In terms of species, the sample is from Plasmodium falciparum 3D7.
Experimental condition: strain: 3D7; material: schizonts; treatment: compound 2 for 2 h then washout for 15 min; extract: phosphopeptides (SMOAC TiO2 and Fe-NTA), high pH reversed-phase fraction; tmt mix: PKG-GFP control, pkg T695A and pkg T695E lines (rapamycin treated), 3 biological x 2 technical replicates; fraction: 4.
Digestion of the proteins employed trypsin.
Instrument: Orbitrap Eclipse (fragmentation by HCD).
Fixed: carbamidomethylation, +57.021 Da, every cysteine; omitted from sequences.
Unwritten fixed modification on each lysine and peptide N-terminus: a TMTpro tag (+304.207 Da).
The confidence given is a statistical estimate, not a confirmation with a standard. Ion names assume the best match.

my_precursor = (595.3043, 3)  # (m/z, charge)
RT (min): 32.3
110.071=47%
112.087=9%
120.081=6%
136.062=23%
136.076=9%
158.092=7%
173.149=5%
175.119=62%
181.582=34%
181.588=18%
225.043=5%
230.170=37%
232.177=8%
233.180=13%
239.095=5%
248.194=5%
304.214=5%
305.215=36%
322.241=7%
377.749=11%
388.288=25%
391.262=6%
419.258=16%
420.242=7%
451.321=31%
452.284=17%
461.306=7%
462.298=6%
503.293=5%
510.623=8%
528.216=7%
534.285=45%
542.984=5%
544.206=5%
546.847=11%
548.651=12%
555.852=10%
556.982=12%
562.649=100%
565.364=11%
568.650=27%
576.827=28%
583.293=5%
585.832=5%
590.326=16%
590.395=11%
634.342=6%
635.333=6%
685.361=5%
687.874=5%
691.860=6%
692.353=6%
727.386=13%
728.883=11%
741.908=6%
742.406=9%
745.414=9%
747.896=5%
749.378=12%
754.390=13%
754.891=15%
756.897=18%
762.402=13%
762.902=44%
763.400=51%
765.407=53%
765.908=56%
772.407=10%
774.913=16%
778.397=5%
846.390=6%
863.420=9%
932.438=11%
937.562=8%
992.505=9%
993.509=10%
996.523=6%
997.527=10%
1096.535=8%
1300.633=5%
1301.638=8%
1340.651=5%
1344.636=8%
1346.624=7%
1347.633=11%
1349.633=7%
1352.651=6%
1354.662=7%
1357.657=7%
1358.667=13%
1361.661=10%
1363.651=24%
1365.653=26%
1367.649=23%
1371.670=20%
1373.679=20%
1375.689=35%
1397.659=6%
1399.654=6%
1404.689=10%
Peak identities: 175.12 (y1 +R), 304.21 (y2 2+ +K), 377.75 (y3 2+ +F), 1365.65 (y9), 419.26 (b1 +N), 534.29 (b2 +D), 635.33 (b3 +T), 692.35 (b4 +G), 749.38 (b5 +G), 863.42 (b6 +N), 158.09 (y1-NH3), 590.40 (y2-NH3), 937.56 (y5-H3PO4), 576.83 (y8-H3PO4 2+), 1347.63 (y9-H2O), 634.34 (y9-H3PO4 2+), 846.39 (b6-NH3), 932.44 (b7-H3PO4), 391.26 (a1), 562.65 (p-H3PO4 3+), 112.09 (imm. R-NH3), 120.08 (imm. F), 305.22 (tag ion)
Rank 1: NDTGGNS(+79.97)FKR
Assignment confidence: confident, 99%
Modifications: phosphorylation on S7; Chemical formula: C60[13C]14H121N18[15N]4O26P; Intensity explained: 29%; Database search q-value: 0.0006